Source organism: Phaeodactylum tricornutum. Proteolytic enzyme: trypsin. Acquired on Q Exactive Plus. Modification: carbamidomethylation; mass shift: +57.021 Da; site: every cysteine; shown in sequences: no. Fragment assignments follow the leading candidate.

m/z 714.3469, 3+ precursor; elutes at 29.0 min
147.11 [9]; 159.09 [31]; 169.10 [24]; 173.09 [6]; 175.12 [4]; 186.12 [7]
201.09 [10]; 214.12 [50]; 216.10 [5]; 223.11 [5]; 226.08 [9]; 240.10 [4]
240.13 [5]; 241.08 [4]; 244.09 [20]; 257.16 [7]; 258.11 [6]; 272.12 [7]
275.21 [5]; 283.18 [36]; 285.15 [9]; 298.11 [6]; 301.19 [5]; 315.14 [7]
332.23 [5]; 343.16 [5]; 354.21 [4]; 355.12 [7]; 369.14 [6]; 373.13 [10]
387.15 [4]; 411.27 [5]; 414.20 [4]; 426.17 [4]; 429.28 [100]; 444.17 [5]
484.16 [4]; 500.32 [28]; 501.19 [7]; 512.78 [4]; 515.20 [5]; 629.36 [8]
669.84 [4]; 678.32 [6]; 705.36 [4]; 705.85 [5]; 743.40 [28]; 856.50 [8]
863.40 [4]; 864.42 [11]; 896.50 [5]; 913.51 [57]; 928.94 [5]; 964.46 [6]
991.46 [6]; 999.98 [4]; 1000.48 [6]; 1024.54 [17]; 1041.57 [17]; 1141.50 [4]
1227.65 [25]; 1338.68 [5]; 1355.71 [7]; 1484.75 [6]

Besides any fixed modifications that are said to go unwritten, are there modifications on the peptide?
The answer is no.

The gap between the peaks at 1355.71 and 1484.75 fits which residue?
The match is glutamate (E): gap 129.04, residue mass 129.04.

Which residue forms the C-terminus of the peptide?
That is lysine (K).

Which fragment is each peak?
- 147.11: y1
- 275.21: y2
- 332.23: y3
- 429.28: y4
- 500.32: y5
- 629.36: y6
- 743.40: y7
- 913.51: y9
- 1041.57: y10
- 1227.65: y11
- 1355.71: y12
- 1484.75: y13
- 864.42: y15++
- 928.94: y16++
- 964.46: y17++
- 999.98: y18++
- 214.12: b3
- 285.15: b4
- 414.20: b5
- 411.27: y4-H2O
- 1024.54: y10-NH3
- 512.78: y10-NH3++
- 1338.68: y12-NH3
- 669.84: y12-NH3++
- 991.46: y18-NH3++
- 186.12: a3
- 257.16: a4
- 169.10: internal AP
- 173.09: internal AE-CO
- 201.09: internal AE
- 216.10: internal EN-CO
- 226.08: internal EN-H2O
- 240.10: internal EQ-H2O
- 244.09: internal EN
- 258.11: internal EQ
- 272.12: internal AAE
- 283.18: internal PGK
- 343.16: internal AAAE
- 354.21: internal APGK
- 355.12: internal ENE-H2O
- 369.14: internal EEQ-H2O
- 373.13: internal ENE
- 387.15: internal EEQ
- 444.17: internal AENE
- 501.19: internal NEEQ
- 159.09: immonium W
- 1000.48: y18++ isotope

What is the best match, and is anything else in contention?
AAAAENEEQWQGLNEAPGKK
Probability correct: 99%